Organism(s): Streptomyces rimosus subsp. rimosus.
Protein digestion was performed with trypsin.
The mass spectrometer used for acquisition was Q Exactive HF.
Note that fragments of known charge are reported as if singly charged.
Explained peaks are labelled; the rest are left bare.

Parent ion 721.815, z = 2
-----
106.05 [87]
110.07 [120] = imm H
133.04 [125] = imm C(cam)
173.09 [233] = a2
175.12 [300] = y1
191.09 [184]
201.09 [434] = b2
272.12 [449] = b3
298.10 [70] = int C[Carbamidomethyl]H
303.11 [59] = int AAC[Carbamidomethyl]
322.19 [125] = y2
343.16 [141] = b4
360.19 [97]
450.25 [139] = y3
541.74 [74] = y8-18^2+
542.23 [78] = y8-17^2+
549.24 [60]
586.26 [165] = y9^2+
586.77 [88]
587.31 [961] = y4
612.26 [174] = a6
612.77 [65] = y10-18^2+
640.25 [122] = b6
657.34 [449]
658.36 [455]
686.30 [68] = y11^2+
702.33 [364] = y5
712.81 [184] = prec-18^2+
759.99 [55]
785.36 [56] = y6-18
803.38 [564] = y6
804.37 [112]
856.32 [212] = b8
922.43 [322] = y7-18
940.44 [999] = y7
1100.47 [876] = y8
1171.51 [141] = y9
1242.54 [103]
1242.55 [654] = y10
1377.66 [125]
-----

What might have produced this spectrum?
1. AEAAC[Carbamidomethyl]HTDHQFR (confidence 0.99)